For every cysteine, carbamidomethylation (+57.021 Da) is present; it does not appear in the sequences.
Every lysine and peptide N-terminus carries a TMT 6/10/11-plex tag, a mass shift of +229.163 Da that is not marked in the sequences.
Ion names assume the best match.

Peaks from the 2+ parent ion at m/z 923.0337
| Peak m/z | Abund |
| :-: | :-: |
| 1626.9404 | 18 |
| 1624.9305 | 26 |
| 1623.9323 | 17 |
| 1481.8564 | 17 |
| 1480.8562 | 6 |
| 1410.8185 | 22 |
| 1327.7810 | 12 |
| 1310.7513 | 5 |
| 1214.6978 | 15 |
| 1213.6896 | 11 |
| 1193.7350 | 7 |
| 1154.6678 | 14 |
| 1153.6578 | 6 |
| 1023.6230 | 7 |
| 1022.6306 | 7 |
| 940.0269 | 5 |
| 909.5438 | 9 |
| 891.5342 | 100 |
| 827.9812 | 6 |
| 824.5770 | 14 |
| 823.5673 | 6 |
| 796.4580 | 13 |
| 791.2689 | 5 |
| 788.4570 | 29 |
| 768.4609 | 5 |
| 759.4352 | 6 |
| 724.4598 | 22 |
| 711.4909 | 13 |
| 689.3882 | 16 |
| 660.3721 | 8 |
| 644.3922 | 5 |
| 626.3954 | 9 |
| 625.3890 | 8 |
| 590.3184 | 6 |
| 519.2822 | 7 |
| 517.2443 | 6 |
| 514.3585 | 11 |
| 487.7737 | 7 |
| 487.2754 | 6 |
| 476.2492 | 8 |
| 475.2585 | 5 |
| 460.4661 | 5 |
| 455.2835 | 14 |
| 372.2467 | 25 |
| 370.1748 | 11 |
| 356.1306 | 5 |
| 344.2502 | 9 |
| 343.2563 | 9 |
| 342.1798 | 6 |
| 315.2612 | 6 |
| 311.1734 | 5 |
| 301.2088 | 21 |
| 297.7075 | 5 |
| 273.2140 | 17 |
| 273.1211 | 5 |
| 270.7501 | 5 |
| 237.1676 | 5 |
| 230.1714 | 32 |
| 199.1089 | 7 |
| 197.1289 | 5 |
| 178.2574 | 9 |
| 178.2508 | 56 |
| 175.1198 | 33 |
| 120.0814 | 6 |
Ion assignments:
ion	m/z
y1+	175.1198
y4+	476.2492
y6+	660.3721
y7+	759.4352
y11+	1213.6896
b1+	301.2088
b2+	372.2467
b3+	519.2822
y2-NH3+	273.1211
y14-CH4SO+	1480.8562
b3-CH4SO+	455.2835
b6-CH4SO+	796.4580
b7-CH4SO+	909.5438
b8-CH4SO+	1022.6306
a1+	273.2140
a2+	344.2502
whole tag	230.1714
y11+ 13C	1214.6978
Best hit: AAM[+15.9949]INNLLVAIVSDR 0.99
Modified residues: oxidation on M3; Molecular formula: C77[13C]4H142N21[15N]O24S; Theoretical neutral mass: 1844.0393 Da; Error: +7.4 ppm; Share of listed intensity explained: 30%; Bonds covered: 8 of 14; Protein match: Band 7 protein (Dhaf_0786, B8FWW4); Location: 254-268; Taxon: Desulfitobacterium hafniense; Neutral mass: 1844.053 Da; Residues the ladder does not order: N5-L8, A10-I11, V12-D14

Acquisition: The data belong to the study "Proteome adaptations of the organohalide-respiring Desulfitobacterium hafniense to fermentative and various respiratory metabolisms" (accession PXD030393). organism=Desulfitobacterium hafniense DCB-2. Recorded for this sample: strain: DCB-2; material: cells; extract: OFF-Gel peptide fraction; fraction: 07. Proteins were cut into peptides with trypsin. How were the spectra acquired? On Orbitrap Fusion Lumos, using HCD.